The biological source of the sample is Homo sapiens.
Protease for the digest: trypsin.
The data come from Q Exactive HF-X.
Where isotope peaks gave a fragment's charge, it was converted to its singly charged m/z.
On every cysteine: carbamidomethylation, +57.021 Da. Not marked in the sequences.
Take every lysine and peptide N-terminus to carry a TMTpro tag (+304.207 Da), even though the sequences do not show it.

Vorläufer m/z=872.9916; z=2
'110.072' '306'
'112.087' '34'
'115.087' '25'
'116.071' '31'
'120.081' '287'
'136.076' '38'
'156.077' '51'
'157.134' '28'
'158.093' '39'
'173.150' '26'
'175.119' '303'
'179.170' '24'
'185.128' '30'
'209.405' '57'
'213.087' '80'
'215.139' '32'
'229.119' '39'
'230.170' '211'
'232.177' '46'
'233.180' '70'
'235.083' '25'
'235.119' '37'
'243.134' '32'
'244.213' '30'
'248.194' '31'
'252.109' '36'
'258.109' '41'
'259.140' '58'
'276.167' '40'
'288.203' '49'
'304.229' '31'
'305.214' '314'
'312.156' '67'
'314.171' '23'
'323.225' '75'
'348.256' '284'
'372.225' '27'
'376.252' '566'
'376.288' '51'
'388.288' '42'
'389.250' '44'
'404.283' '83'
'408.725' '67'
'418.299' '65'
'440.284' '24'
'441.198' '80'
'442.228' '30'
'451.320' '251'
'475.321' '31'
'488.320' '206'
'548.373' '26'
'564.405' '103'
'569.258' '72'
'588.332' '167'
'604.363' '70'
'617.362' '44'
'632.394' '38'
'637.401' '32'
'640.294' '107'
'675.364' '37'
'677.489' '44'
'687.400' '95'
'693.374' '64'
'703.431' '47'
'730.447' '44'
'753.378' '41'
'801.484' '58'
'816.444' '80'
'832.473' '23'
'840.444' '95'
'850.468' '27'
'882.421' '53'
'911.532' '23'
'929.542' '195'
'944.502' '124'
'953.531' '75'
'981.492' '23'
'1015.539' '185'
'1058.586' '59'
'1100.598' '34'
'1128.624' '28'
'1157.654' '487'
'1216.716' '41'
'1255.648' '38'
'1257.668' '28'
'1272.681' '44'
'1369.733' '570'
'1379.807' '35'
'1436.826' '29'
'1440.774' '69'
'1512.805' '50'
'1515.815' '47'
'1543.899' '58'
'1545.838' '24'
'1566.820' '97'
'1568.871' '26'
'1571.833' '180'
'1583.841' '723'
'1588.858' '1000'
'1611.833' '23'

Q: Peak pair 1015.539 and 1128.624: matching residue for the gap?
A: That is a gap of 113.085, so it matches leucine or isoleucine (L/I) (residue mass 113.084).

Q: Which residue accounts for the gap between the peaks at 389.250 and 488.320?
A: Measured gap 99.070 versus residue mass 99.068: a match to valine (V).

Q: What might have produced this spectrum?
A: APDVEQAIEVLTR, probability 0.99

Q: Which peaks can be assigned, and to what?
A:
1369.73  y12
376.25  b1
1157.65  y10
305.21  tag ion
175.12  y1
348.26  a1
488.32  y4
929.54  y8
1015.54  b7
588.33  b3
944.50  b6
640.29  internal PDVEQA
687.40  b4
816.44  b5
441.20  internal PDVE
569.26  internal PDVEQ
312.16  internal PDV
1058.59  y9
259.14  y2-NH3
801.48  y7
389.25  y3
1272.68  y11
730.45  y6
617.36  y5
276.17  y2
158.09  y1-NH3
1255.65  y11-NH3
112.09  Imm-R-NH3
442.23  internal EQAI
1128.62  b8
1257.67  b9
372.23  y3-NH3
911.53  y8-H2O
314.17  internal AIE

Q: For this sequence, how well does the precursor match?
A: Since the calculated m/z is 872.9919, the error works out to -0.3 ppm.

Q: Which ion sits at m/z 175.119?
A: The m/z 175.119 peak is y1, meaning the last residue (R), charge 1+.

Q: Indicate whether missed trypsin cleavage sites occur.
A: No, none.

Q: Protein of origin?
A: Homeobox protein cut-like 1 (CUX1, P39880), residues 273 to 285.